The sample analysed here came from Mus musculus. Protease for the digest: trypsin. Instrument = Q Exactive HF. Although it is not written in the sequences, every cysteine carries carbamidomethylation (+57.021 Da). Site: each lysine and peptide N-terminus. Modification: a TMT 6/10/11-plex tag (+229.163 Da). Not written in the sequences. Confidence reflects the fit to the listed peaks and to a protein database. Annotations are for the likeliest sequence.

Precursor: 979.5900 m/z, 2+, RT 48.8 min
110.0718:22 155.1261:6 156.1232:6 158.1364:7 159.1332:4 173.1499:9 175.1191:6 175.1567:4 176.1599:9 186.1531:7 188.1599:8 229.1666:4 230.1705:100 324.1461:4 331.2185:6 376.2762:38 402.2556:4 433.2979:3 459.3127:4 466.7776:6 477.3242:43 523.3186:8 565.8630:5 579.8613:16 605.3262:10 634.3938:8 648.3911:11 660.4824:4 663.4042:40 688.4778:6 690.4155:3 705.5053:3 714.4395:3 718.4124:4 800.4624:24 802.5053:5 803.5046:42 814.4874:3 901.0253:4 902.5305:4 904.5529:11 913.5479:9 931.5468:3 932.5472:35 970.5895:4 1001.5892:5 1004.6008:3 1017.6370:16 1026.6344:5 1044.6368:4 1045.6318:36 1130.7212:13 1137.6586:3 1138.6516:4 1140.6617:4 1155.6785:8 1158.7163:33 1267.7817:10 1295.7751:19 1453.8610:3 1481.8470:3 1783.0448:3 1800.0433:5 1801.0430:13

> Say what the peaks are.
376.2762 is y1 +K, 477.3242 is y2 +T, 663.4042 is y3 +W, 800.4624 is y4 +H, 913.5479 is y5 +L, 1026.6344 is y6 +L, 1155.6785 is y7 +E, 814.4874 is y9 2+ +KD, 331.2185 is b1 +T, 688.4778 is b2 +K, 803.5046 is b3 +D, 932.5472 is b4 +E, 1045.6318 is b5 +L, 523.3186 is b5 2+, 1158.7163 is b6 +L, 579.8613 is b6 2+, 1295.7751 is b7 +H, 648.3911 is b7 2+, 1481.8470 is b8 +W, 459.3127 is y2-H2O, 1137.6586 is y7-H2O, 1138.6516 is y7-NH3, 660.4824 is a2, 904.5529 is a4, 1017.6370 is a5, 1130.7212 is a6, 1267.7817 is a7, 1453.8610 is a8, 970.5895 is parent-H2O 2+, 324.1461 is internal-HW, 110.0718 is Imm-H, 230.1705 is intact tag

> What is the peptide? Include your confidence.
TKDELLHWTK
Certainty: secure

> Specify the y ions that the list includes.
y1, y2, y3, y4, y5, y6, y7 and y9.

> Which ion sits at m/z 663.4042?
The peak at m/z 663.4042 is assigned to y3, which represents the last 3 residues (WTK), charge 1+.

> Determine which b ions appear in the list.
b1, b2, b3, b4, b5, b6, b7 and b8.

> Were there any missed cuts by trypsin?
n = 1; after K2.